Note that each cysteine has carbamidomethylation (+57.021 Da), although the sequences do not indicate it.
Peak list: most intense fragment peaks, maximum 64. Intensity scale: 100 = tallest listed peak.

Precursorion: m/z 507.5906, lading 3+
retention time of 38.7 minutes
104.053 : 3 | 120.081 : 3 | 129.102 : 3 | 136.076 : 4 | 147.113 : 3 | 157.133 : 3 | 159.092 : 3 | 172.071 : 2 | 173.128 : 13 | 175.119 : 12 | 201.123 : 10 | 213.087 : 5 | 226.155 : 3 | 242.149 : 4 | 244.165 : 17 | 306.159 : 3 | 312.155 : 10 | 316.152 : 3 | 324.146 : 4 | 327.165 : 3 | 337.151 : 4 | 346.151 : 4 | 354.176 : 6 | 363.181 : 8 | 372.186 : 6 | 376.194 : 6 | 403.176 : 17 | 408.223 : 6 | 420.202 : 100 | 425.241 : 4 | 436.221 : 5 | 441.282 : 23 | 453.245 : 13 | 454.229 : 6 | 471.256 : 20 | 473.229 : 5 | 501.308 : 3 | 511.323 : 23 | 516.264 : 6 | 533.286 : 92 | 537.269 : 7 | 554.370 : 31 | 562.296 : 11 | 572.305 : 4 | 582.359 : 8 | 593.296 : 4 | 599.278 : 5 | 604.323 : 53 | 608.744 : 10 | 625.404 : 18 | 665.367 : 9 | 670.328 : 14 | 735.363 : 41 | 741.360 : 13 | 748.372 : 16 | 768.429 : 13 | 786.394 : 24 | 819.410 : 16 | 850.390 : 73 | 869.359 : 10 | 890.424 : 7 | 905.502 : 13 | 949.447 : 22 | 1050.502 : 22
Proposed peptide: SLGNVTVDMAIGGMR
ID confidence: firm
Calculated monoisotopic mass: 1519.7487 Da
Mass error: +0.8 ppm
Explained intensity: 60%
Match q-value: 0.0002
Source protein: Citrate synthase (PPAR00522_LOCUS15355, A0A6U0X887)
Stretches of unproven order: S1-L2, G3-N4
Marked peaks: 104.053 [M immonium], 172.071 [int. GN], 173.128 [a2], 175.119 [y1], 201.123 [b2], 242.149 [int. AIG], 306.159 [y2], 316.152 [int. TVD], 346.151 [y3-NH3], 354.176 [b4-H2O], 363.181 [y3], 372.186 [b4], 403.176 [y4-NH3], 420.202 [y4], 453.245 [b5-H2O], 454.229 [b5-NH3], 471.256 [b5], 516.264 [y5-NH3], 533.286 [y5], 572.305 [b6], 604.323 [y6], 735.363 [y7], 786.394 [b8], 850.390 [y8], 1050.502 [y10]

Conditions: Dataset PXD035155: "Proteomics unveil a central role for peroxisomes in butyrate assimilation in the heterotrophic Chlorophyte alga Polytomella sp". The sample derives from Polytomella sp. SAG 198.80. Sample conditions: strain: SAG 198.80; material: cells; medium: HBP medium with butyrate (1 gC/L); time: exponential growth phase. The peptides come from proteins digested with trypsin. Instrument | Q Exactive HF.